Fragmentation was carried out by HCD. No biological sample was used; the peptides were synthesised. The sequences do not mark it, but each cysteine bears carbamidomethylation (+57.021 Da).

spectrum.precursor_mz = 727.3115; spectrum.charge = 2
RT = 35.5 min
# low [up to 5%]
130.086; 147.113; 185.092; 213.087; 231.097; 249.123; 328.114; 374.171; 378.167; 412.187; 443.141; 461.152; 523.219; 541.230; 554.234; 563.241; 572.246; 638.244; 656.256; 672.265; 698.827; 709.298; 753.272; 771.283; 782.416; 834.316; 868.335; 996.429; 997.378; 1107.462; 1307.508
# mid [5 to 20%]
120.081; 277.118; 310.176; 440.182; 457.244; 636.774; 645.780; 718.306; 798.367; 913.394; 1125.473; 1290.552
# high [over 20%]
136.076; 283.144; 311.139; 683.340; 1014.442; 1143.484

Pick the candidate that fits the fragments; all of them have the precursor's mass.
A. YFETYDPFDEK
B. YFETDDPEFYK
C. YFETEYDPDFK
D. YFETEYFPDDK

Pick B, YFETDDPEFYK.

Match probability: 99%
Peaks accounted for: {"y1": 147.113, "y2": 310.176, "y3": 457.244, "y5": 683.340, "y6": 798.367, "y7": 913.394, "y8": 1014.442, "y9": 1143.484, "y9^2": 572.246, "y10": 1290.552, "y10^2": 645.780, "b2": 311.139, "b3": 440.182, "b4": 541.230, "b5": 656.256, "b6": 771.283, "b7": 868.335, "b8": 997.378, "b10": 1307.508, "y1-NH3": 130.086, "y8-H2O": 996.429, "y9-H2O": 1125.473, "y9-H2O^2": 563.241, "y10-H2O^2": 636.774, "b4-H2O": 523.219, "b5-H2O": 638.244, "b6-H2O": 753.272, "a2": 283.144, "a3": 412.187, "precursor-H2O^2": 718.306, "internal DP-CO": 185.092, "internal DP": 213.087, "internal ET": 231.097, "internal FE-CO": 249.123, "internal FE": 277.118, "internal DDP": 328.114, "internal PEF": 374.171, "internal FET": 378.167, "internal ETDD": 461.152, "immonium F": 120.081, "immonium Y": 136.076}